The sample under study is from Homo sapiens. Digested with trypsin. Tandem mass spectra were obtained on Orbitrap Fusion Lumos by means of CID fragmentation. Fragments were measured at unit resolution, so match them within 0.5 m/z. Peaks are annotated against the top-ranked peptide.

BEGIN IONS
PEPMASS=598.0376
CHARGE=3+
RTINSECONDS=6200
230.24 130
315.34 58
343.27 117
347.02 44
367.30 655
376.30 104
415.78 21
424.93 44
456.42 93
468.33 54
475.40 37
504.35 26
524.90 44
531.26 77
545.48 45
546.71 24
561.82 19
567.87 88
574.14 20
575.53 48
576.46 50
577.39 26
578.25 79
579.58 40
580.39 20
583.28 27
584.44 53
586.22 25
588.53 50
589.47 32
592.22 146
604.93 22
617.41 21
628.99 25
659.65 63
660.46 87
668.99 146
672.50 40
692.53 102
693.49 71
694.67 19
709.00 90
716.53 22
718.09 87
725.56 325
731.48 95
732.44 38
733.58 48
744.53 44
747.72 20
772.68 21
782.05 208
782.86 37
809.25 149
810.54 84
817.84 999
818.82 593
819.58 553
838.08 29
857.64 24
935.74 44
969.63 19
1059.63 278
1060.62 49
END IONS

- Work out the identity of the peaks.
  315.34 a1, 343.27 b1, 367.30 y2 2+, 376.30 y1, 456.42 b2, 468.33 y4 2+, 524.90 y5 2+, 584.44 b3, 592.22 parent-H2O 3+, 604.93 y6 2+, 668.99 y7 2+, 709.00 b8 2+, 725.56 y8 2+, 733.58 y2, 744.53 b4, 857.64 b5, 935.74 y4, 1059.63 b7, 1060.62 b7 isotope

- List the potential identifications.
  [+229.1629]-LIQC[+57.0215]LSDK[+229.1629]K[+229.1629] - 0.99

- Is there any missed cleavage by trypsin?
  1 (after K8).

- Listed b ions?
  b1, b2, b3, b4, b5, b7 and b8.

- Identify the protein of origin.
  Transportin-1 (TNPO1, Q92973), residues 451 to 459; it is shared, with other genes numbering 1.

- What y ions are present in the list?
  y1, y2, y4, y5, y6, y7 and y8.